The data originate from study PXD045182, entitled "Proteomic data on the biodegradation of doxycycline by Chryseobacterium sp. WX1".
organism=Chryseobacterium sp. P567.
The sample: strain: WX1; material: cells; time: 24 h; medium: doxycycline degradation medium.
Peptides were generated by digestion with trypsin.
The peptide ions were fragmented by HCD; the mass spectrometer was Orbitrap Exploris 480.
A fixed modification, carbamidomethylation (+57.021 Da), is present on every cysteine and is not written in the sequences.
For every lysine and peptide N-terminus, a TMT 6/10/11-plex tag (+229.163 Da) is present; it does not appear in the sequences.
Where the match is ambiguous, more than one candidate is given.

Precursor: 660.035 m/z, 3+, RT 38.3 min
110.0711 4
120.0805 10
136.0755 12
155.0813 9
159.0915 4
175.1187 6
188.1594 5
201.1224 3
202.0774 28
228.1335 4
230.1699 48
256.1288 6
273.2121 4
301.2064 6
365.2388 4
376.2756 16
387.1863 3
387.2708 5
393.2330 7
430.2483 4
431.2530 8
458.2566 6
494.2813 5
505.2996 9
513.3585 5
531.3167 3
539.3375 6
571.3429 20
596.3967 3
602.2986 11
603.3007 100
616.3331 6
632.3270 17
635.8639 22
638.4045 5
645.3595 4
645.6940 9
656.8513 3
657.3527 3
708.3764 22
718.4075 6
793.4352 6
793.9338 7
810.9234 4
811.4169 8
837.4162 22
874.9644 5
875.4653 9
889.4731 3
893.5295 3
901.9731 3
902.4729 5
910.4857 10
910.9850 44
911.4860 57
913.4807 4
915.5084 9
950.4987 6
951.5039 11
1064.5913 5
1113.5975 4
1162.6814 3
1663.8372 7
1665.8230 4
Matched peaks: none made
Proposed sequence: unidentified
Observed mass: 1977.083 Da